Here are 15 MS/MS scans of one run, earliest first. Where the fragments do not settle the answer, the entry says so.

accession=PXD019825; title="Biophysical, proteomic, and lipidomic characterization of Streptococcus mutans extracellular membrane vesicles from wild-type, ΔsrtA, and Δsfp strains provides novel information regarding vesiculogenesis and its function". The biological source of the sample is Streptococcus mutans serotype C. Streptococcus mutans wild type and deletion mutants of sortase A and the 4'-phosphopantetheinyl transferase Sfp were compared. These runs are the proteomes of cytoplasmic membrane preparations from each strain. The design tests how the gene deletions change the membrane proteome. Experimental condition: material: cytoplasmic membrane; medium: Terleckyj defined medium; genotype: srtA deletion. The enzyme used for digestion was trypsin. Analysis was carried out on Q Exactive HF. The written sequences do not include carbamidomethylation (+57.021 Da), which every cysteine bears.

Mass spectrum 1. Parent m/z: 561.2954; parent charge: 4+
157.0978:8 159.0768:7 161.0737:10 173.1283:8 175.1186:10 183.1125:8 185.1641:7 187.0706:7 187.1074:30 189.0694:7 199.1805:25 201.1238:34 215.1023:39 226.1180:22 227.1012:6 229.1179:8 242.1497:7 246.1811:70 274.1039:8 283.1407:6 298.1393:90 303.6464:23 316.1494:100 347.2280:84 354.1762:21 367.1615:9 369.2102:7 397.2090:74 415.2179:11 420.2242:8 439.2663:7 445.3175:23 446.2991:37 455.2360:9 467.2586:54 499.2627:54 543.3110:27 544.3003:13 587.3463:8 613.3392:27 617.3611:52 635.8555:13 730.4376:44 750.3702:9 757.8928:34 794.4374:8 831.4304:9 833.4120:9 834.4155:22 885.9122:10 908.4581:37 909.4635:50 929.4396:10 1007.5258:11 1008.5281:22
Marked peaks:
- y6, 587.3463
- y12++, 635.8555
- y13+++ +E, 467.2586
- y14++ +D, 757.8928
- a2, 199.1805
Matches: {"IIDASDIDEAEDRVIAGPSKK": "20%", "VEVSSEEKLTN[Deamidated]HSTINLNVK": "15%", "VEVSSEEKLTNHSTINLN[Deamidated]VK": "10%", "something unlisted": "55%"}

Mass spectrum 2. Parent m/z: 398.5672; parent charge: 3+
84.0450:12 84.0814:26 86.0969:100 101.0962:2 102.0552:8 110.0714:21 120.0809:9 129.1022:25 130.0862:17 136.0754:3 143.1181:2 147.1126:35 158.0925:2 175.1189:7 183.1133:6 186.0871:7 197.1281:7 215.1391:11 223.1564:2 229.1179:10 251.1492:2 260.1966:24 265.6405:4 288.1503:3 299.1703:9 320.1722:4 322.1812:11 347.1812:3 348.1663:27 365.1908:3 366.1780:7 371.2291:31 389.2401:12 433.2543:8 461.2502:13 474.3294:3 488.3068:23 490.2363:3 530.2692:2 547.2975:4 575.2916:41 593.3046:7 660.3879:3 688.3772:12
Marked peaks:
- y1 +K, 147.1126
- y2 +I, 260.1966
- y3 +E, 389.2401
- y4 +V, 488.3068
- b2 +Q[Deamidated]V, 229.1179
- b3 +H, 366.1780
- b5 +IN, 593.3046
- y1-H2O, 129.1022
- y1-NH3, 130.0862
- y3-H2O, 371.2291
- b3-H2O, 348.1663
- b4-H2O, 461.2502
- b5-H2O, 575.2916
- b5-H2O++, 288.1503
- b6-H2O, 688.3772
- a1, 102.0552
- HI-CO internal, 223.1564
- HI internal, 251.1492
- HIN internal, 365.1908
- Imm-E-H2O, 84.0450
- Imm-K-NH3, 84.0814
- Imm-L/I, 86.0969
- Imm-H, 110.0714
Matches: {"Q[Deamidated]VHINIVEIK": "90%", "QVHIN[Deamidated]IVEIK": "10%"}
Same sequence; the site is what is uncertain.
From protein: Small ribosomal subunit protein uS3 (rpsC, P59186)

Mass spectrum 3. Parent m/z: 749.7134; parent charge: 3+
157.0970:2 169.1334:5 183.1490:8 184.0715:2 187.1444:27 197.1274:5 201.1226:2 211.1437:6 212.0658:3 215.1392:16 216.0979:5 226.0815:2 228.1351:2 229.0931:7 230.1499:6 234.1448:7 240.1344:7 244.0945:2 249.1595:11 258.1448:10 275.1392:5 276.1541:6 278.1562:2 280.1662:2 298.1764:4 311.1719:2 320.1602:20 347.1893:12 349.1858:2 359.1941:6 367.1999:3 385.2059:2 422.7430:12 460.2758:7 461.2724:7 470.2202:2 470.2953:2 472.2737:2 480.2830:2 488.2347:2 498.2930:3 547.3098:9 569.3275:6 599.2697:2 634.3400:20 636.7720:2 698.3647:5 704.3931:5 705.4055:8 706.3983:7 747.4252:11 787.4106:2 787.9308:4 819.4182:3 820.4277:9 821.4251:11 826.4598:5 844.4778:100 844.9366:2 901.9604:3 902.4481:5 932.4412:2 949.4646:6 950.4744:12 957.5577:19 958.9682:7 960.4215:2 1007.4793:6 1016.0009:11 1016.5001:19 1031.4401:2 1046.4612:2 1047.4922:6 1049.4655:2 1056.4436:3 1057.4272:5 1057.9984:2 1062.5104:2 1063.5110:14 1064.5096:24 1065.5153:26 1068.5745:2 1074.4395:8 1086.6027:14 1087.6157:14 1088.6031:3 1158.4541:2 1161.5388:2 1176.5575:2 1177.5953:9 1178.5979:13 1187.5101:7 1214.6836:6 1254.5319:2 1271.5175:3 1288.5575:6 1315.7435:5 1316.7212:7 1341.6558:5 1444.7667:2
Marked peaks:
- y2 +EK, 276.1541
- y3 +A, 347.1893
- y4 +L, 460.2758
- y5 +S, 547.3098
- y6 +S, 634.3400
- y7 +L, 747.4252
- y8 +P, 844.4778
- y8++, 422.7430
- y9 +L, 957.5577
- y10 +E, 1086.6027
- y11 +K, 1214.6836
- y12 +T, 1315.7435
- y13 +E, 1444.7667
- y14++ +E, 787.4106
- y15++ +D, 844.9366
- y16++ +N, 901.9604
- y17++ +N, 958.9682
- y18++ +N, 1016.0009
- b2 +LT, 215.1392
- b9, 1031.4401
- b11 +KE, 1288.5575
- y2-H2O, 258.1448
- y8-H2O, 826.4598
- y10-H2O, 1068.5745
- y17-NH3++, 950.4744
- y18-NH3++, 1007.4793
- y19-NH3++, 1057.9984
- b2-H2O, 197.1274
- b3-H2O, 311.1719
- b11-NH3, 1271.5175
- a2, 187.1444
- LP-CO internal, 183.1490
- LS internal, 201.1226
- LP internal, 211.1437
- TN internal, 216.0979
- NN internal, 229.0931
- TK internal, 230.1499
- PLS-H2O internal, 280.1662
- PLS internal, 298.1764
- ETK internal, 359.1941
- PLSS internal, 385.2059
- TKEL internal, 472.2737
- EETK internal, 488.2347
- PLSSL internal, 498.2930
- PLSSLA internal, 569.3275
- y18++ 13C, 1016.5001
Matches: {"LTNNNDEETKELPLSSLAEK isolated at M+2": "99%"}
From protein: Endolytic murein transglycosylase (mltG, Q8DSP6)

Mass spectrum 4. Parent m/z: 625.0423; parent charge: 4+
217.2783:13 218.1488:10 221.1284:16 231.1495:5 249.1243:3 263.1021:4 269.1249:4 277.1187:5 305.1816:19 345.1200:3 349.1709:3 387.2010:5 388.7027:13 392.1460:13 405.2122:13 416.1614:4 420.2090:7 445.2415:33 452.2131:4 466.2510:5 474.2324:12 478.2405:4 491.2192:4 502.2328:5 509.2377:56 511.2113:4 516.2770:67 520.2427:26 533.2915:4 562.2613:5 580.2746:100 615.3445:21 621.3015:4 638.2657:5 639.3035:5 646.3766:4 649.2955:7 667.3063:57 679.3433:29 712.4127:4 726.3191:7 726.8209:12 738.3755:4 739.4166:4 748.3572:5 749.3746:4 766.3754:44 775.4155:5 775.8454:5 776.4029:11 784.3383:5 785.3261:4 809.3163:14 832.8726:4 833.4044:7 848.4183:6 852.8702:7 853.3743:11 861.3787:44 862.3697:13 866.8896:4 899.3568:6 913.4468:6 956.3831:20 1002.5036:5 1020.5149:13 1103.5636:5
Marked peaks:
- y2 +AK, 218.1488
- y3 +S, 305.1816
- y4 +M[Oxidation], 452.2131
- y5 +G, 509.2377
- y6 +A, 580.2746
- y7 +V, 679.3433
- y8 +P, 776.4029
- y8++, 388.7027
- y9 +G, 833.4044
- y10++ +N, 474.2324
- y12 +GV, 1103.5636
- b3 +KFE, 405.2122
- b4 +D, 520.2427
- b5 +F, 667.3063
- b6 +V, 766.3754
- b7 +F, 913.4468
- b12++, 726.3191
- b13++ +V, 775.8454
- b14++ +N, 832.8726
- b15++ +G, 861.3787
- b22+++, 784.3383
- y5-CH4SO, 445.2415
- y5-H2O, 491.2192
- y6-CH4SO, 516.2770
- y6-H2O, 562.2613
- y7-CH4SO, 615.3445
- y15-H2O++, 726.8209
- b3-H2O, 387.2010
- b4-H2O, 502.2328
- b5-H2O, 649.2955
- b6-H2O, 748.3572
- b15-NH3++, 852.8702
- a6, 738.3755
- FE-CO internal, 249.1243
- DF internal, 263.1021
- NGP internal, 269.1249
- FE internal, 277.1187
- FED internal, 392.1460
- b15-NH3++ 13C, 853.3743
Matches: {"KFEDFVFNDN[Deamidated]HGVNGPVAGM[Oxidation]SAK": "55%", "KFEDFVFN[Deamidated]DNHGVNGPVAGM[Oxidation]SAK": "35%"}
Same sequence; the site is what is uncertain.
From protein: Aldehyde-alcohol dehydrogenase (adhE, A0AAX1K2M4)

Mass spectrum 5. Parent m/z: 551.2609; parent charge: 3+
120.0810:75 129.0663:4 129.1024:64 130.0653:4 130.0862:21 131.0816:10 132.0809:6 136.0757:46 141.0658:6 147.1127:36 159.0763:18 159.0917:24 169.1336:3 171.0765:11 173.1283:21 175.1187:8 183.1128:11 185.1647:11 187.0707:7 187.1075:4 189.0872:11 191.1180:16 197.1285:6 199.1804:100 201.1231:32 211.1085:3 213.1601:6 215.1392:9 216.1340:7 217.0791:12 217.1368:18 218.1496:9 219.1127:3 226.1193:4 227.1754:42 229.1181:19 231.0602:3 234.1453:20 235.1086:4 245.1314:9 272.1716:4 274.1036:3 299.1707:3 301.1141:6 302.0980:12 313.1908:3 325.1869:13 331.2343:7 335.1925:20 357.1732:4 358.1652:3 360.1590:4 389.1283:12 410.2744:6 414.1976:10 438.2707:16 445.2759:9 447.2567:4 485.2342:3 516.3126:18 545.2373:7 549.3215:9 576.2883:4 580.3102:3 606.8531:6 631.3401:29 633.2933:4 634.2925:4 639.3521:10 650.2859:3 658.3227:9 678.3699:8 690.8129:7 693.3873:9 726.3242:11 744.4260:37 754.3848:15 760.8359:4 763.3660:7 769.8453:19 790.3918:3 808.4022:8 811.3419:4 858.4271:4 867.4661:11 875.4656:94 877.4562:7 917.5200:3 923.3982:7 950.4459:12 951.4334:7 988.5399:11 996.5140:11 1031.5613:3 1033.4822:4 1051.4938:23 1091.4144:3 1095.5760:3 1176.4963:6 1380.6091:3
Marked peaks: no assignments
Matches: none found

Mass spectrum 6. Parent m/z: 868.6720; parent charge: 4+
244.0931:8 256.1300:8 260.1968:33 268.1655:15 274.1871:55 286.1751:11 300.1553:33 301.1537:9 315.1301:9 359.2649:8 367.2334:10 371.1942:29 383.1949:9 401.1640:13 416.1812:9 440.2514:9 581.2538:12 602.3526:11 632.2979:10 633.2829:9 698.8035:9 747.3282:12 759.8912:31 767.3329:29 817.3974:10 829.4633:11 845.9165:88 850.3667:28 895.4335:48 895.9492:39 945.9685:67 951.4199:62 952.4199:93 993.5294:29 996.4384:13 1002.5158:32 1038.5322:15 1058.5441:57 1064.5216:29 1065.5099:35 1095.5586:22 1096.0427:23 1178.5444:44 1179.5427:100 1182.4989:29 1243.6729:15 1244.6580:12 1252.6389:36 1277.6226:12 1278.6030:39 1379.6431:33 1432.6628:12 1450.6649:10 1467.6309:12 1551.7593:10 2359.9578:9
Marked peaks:
- y2 +LK, 260.1968
- y3 +V, 359.2649
- y5 +NE, 602.3526
- y7 +NL, 829.4633
- y10 +GGD, 1058.5441
- y12 +GK, 1243.6729
- y15++ +SST, 759.8912
- y16++ +D, 817.3974
- y17++ +G, 845.9165
- y18++ +V, 895.4335
- y19++ +T, 945.9685
- y20++ +L, 1002.5158
- y22++ +DA, 1095.5586
- b5, 581.2538
- b6 +W, 767.3329
- b8 +TQ, 996.4384
- b10 +AD, 1182.4989
- b12++ +VD, 698.8035
- b13 +A, 1467.6309
- b7-H2O, 850.3667
- NE internal, 244.0931
- ALT-H2O internal, 268.1655
- ALT internal, 286.1751
- DAL internal, 300.1553
- QAD internal, 315.1301
- ADVD internal, 401.1640
Matches: {"SYKSDWTQADVDALTVGDSSTGKGGDNLNEVLK isolated at M+1": "99%"}
From protein: MFS transporter (IGS65_006205, A0AAX1K0G0)

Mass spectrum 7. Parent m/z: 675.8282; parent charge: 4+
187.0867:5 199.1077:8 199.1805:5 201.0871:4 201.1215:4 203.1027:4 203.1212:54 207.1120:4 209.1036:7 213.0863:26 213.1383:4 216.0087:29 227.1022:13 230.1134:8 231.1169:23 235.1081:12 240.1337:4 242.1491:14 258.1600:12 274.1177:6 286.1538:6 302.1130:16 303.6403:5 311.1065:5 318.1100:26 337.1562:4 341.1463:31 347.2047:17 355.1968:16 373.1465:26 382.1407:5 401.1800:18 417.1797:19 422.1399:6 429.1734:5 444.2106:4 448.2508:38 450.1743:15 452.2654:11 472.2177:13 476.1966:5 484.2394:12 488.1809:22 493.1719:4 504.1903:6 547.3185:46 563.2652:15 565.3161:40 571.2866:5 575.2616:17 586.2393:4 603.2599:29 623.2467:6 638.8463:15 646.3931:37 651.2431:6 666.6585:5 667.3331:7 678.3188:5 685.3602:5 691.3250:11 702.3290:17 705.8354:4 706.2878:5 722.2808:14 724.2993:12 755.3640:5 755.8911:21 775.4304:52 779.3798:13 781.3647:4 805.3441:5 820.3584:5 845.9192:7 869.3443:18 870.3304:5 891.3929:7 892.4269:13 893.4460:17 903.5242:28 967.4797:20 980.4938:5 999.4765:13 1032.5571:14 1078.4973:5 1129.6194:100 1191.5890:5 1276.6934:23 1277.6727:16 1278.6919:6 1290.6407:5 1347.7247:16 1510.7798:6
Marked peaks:
- y3 +ATR, 347.2047
- y4 +T, 448.2508
- y5 +V, 547.3185
- y6 +V, 646.3931
- y7 +E, 775.4304
- y8 +K, 903.5242
- y8++, 452.2654
- y9 +E, 1032.5571
- y10 +P, 1129.6194
- y10++, 565.3161
- y11 +F, 1276.6934
- y11++, 638.8463
- y12 +A, 1347.7247
- y13 +Y, 1510.7798
- y13++, 755.8911
- y15++ +QM[Oxidation], 893.4460
- y17++ +PD, 999.4765
- y17+++, 666.6585
- b2 +VM, 231.1169
- b4 +AD, 417.1797
- b5 +W, 603.2599
- b6 +V, 702.3290
- y2-H2O, 258.1600
- y17-CH4SO++, 967.4797
- b7-H2O, 781.3647
- a2, 203.1212
- a5, 575.2616
- PE-CO internal, 199.1077
- VT internal, 201.1215
- YA-CO internal, 207.1120
- PD internal, 213.0863
- PE internal, 227.1022
- YA internal, 235.1081
- DW-CO internal, 274.1177
- WV internal, 286.1538
- DW internal, 302.1130
- M[Oxidation]Y internal, 311.1065
- MAD internal, 318.1100
- PDQ internal, 341.1463
- PEK internal, 355.1968
- M[Oxidation]YA internal, 382.1407
- DWV internal, 401.1800
- ADWV internal, 472.2177
- PEKE internal, 484.2394
- PDQM[Oxidation] internal, 488.1809
- MADW internal, 504.1903
- PDQM[Oxidation]Y internal, 651.2431
- PDQM[Oxidation]YA internal, 722.2808
Matches: {"VMADWVPDQM[Oxidation]YAFPEKEVVTATR isolated at M+1": "99%"}
From protein: Glucosyltransferase-I (gtfB, P08987)

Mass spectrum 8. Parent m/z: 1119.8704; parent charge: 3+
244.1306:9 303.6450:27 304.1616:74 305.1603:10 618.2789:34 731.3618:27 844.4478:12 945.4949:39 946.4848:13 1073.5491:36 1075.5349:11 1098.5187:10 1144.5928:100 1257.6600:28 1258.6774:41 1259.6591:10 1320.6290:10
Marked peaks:
- y2 +ER, 304.1616
- y5 +AQD, 618.2789
- y6 +I, 731.3618
- y7 +L, 844.4478
- y8 +T, 945.4949
- y9 +Q, 1073.5491
- y10 +A, 1144.5928
- y11 +I, 1257.6600
Matches: {"LTSDAQTGHQM[Oxidation]TYQEFDKIAQTLIAQDER isolated at M+3": "85%", "something unlisted": "15%"}
From protein: Levansucrase (ftf, P11701)

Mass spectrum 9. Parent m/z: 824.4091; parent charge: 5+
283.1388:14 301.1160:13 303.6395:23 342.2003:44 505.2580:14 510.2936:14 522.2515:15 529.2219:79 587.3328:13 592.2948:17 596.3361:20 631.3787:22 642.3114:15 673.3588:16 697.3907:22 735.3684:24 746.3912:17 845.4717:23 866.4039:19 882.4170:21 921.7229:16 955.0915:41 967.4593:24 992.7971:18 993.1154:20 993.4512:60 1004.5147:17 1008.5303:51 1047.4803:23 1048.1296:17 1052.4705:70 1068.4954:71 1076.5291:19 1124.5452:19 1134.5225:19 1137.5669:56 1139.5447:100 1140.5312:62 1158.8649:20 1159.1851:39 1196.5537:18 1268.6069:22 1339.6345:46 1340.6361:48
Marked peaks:
- y6, 631.3787
- y7 +D, 746.3912
- y8 +V, 845.4717
- y9 +Y, 1008.5303
- y10 +E, 1137.5669
- y11 +M, 1268.6069
- y12 +A, 1339.6345
- b30+++, 1124.5452
- y20-H2O++, 1134.5225
- y12 13C, 1340.6361
Matches: {"AM[Oxidation]AELNHPNIVAIRDIGEEDGQQFLAMEYVDGADLKK isolated at M+1": "50%", "something unlisted": "50%"}

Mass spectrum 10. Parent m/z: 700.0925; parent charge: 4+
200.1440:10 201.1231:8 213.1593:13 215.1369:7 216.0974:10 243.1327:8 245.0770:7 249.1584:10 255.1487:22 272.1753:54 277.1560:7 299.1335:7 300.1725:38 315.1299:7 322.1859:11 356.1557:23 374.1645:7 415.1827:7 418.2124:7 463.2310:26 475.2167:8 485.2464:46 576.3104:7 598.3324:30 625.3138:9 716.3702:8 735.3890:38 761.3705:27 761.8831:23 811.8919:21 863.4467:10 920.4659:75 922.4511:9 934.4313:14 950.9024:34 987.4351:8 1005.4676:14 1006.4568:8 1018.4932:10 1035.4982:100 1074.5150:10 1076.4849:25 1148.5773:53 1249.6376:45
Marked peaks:
- y2 +FR, 322.1859
- y3 +Y, 485.2464
- y3++, 243.1327
- y4 +L, 598.3324
- y5 +H, 735.3890
- y6 +Q, 863.4467
- y7 +G, 920.4659
- y8 +N[Deamidated], 1035.4982
- y9 +I, 1148.5773
- y10 +T, 1249.6376
- y10++, 625.3138
- y13++ +GSQ, 761.3705
- y14++ +T, 811.8919
- y19++, 1018.4932
- b2 +WL, 300.1725
- b3 +Y, 463.2310
- b4 +L, 576.3104
- b8, 934.4313
- b9 +A, 1005.4676
- b10 +A, 1076.4849
- y20-NH3++, 1074.5150
- b9-H2O, 987.4351
- a2, 272.1753
- VT internal, 201.1231
- TI internal, 215.1369
- SQ internal, 216.0974
- ED internal, 245.0770
- DGAA internal, 315.1299
- TGSQ internal, 374.1645
- LGED internal, 415.1827
Matches: {"WLYLGEDGAAVTGSQTIN[Deamidated]GQHLYFR": "99%"}
From protein: Glucosyltransferase-I (gtfB, P08987)

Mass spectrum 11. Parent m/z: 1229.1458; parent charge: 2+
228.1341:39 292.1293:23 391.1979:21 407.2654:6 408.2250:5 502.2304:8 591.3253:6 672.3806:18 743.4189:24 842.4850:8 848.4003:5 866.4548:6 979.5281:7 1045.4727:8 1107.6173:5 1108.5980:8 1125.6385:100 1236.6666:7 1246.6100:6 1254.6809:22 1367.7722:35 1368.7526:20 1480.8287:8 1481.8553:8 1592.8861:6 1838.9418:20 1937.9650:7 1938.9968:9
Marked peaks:
- y3 +FLK, 407.2654
- y5 +HQ, 672.3806
- y6 +A, 743.4189
- y7 +V, 842.4850
- y10 +PSV, 1125.6385
- y11 +E, 1254.6809
- y12 +L, 1367.7722
- y16, 1838.9418
- b2 +LN, 228.1341
- b3 +Y, 391.1979
- y10-H2O, 1107.6173
- y11-H2O, 1236.6666
- b4-NH3, 502.2304
- YQ internal, 292.1293
- PSVVAH internal, 591.3253
Matches: {"LNYQVDDQLLEPSVVAHQFLK isolated at M+1": "98%"}
From protein: Osmoprotectant ABC transporter substrate-binding protein (IGS65_007395, A0AAX1K1X3)

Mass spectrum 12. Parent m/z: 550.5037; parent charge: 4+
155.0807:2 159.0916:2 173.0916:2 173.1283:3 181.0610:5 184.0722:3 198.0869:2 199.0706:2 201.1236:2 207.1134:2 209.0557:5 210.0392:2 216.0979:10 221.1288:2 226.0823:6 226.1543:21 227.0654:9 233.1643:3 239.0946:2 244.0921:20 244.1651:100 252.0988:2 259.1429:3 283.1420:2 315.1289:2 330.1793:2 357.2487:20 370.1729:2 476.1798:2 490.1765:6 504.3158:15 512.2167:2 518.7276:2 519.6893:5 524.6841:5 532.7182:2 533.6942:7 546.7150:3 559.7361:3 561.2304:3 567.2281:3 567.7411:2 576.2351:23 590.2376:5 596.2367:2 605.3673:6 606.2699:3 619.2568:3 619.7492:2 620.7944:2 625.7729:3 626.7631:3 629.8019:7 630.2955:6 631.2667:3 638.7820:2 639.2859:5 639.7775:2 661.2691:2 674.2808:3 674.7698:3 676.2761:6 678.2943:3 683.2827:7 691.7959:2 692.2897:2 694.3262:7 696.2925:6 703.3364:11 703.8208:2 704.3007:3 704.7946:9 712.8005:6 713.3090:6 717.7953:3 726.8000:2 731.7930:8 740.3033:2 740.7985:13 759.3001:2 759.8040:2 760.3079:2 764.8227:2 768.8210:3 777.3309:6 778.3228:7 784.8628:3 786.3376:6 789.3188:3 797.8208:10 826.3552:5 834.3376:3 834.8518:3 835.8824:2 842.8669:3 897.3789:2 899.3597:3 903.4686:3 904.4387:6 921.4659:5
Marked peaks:
- y2 +PK, 244.1651
- y3 +L, 357.2487
- y4 +F, 504.3158
- y5 +T, 605.3673
- y11++, 629.8019
- y12++ +F, 703.3364
- y13++ +Y, 784.8628
- b2 +DQ, 244.0921
- b3 +A, 315.1289
- b6 +TNT, 631.2667
- y2-H2O, 226.1543
- y11-H2O++, 620.7944
- y12-H2O++, 694.3262
- b2-H2O, 226.0823
- b2-NH3, 227.0654
- a2, 216.0979
Matches: {"DQATNTYFSLVSDNTFLPK with a calcium ion in place of two protons (+37.947 Da) (unlocalised)": "90%"}
From protein: Glucosyltransferase-SI (gtfC, P13470)

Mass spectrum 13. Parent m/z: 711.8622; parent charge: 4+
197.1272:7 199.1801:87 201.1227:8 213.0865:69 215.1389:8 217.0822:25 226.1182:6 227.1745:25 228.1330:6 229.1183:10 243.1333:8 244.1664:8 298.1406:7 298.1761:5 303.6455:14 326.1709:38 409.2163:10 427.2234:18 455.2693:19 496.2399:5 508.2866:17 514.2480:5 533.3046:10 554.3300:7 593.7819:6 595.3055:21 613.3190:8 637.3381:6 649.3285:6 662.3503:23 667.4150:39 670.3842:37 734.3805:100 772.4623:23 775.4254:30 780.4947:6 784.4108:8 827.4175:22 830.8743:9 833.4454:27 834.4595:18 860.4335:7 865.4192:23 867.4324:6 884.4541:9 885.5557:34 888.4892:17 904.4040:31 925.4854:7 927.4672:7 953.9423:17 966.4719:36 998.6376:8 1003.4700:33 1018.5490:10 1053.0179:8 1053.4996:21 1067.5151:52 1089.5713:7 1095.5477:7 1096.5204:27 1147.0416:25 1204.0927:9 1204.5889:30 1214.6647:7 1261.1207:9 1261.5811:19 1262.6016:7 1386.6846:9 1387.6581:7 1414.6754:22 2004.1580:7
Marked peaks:
- y3 +AYR, 409.2163
- y4 +V, 508.2866
- y5 +E, 637.3381
- y6 +P, 734.3805
- y7 +M, 865.4192
- y8 +T, 966.4719
- y9 +T, 1067.5151
- y10 +H, 1204.5889
- y14++, 830.8743
- y15++ +F, 904.4040
- y16++ +V, 953.9423
- y17++ +V, 1003.4700
- y18++ +V, 1053.0179
- y19++ +S, 1096.5204
- y20++ +T, 1147.0416
- y22++ +DI, 1261.1207
- b2 +IL, 227.1745
- y10-H2O++, 593.7819
- b20-H2O++, 1095.5477
- a2, 199.1801
- IT-H2O internal, 197.1272
- DI-CO internal, 201.1227
- PD internal, 213.0865
- IT internal, 215.1389
- DI internal, 229.1183
- LPD internal, 326.1709
- PDITS internal, 514.2480
- PDITSV internal, 613.3190
Matches: {"ILPDITSVVVFDTAFHTTMPEVAYR, carrying a sodium ion in place of a proton (+21.982 Da) at an undetermined site": "90%"}
From protein: Acetate kinase (ackA, Q8DS57)

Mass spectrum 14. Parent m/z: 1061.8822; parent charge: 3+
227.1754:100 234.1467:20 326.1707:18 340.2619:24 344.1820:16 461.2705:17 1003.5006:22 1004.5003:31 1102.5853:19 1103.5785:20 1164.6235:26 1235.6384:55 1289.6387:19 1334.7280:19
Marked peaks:
- y10, 1164.6235
- y12 +VA, 1334.7280
- b2 +II, 227.1754
- b3 +I, 340.2619
Matches: {"IIIAQDVESMFELMN[Deamidated]LVAPEHLEIAIDK isolated at M+1": "35%", "IIIAQ[Deamidated]DVESMFELMNLVAPEHLEIAIDK isolated at M+1": "10%", "IIIAQDVESMFELMNLVAPEHLEIAIDK isolated at M+2": "10%", "something unlisted": "45%"}
A deamidated peptide is hard to tell from a heavier isotope of the unmodified one.

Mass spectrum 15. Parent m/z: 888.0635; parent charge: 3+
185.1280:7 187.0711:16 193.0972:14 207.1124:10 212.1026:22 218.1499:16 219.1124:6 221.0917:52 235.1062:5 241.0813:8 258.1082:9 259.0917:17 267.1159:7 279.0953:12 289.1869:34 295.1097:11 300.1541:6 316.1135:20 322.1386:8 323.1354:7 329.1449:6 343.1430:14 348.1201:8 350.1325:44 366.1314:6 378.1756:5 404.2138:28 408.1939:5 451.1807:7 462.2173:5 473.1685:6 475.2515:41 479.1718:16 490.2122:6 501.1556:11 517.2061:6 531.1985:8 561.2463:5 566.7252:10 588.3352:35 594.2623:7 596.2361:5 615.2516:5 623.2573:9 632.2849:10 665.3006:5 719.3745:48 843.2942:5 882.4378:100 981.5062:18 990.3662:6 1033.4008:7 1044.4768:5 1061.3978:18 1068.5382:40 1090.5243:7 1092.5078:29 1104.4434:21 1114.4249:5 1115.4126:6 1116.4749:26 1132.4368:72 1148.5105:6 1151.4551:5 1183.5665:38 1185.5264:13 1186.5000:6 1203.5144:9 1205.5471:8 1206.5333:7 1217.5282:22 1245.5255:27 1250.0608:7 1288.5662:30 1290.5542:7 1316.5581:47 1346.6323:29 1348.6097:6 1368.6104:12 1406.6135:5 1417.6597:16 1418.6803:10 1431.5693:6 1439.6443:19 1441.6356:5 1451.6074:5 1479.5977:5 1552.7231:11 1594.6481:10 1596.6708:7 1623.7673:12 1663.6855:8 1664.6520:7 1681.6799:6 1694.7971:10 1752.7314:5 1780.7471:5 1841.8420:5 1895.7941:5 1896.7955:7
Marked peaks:
- y2 +AK, 218.1499
- y3 +A, 289.1869
- y4 +D, 404.2138
- y5 +A, 475.2515
- y6 +I, 588.3352
- y7 +M, 719.3745
- y8 +Y, 882.4378
- y9 +V, 981.5062
- y10 +S, 1068.5382
- y11 +D, 1183.5665
- y12 +Y, 1346.6323
- y13 +A, 1417.6597
- y23++, 1250.0608
- b2 +YG, 221.0917
- b3 +E, 350.1325
- b4 +E[Cation:Na], 501.1556
- b7 +PNM, 843.2942
- b8 +F, 990.3662
- b9 +A, 1061.3978
- b10 +A, 1132.4368
- b11 +L, 1245.5255
- b12 +A, 1316.5581
- b14 +YD, 1594.6481
- b15 +S, 1681.6799
- b16 +V, 1780.7471
- y12-NH3++, 665.3006
- y21-NH3++, 1148.5105
- b10-H2O, 1114.4249
- b10-NH3, 1115.4126
- b15-NH3, 1664.6520
- a2, 193.0972
- a3, 322.1386
- a9, 1033.4008
- a10, 1104.4434
- a11, 1217.5282
- a12, 1288.5662
- AL internal, 185.1280
- GE internal, 187.0711
- AY-CO internal, 207.1124
- PN internal, 212.1026
- FA internal, 219.1124
- AY internal, 235.1062
- ADA internal, 258.1082
- YM-CO internal, 267.1159
- YD internal, 279.0953
- YM internal, 295.1097
- IAD internal, 300.1541
- ADAA internal, 329.1449
- PNM internal, 343.1430
- YDS-H2O internal, 348.1201
- YDS internal, 366.1314
- YMI internal, 408.1939
- PNMF internal, 490.2122
- PNMFA internal, 561.2463
- PNMFAA internal, 632.2849
Matches: {"YGEEPNMFAALAYDSVYMIADAAK and a sodium ion in place of a proton (+21.982 Da), position not fixed by the fragments": "90%"}
From protein: ABC transporter substrate-binding protein (IGS65_000420, A0AAX1K2I9)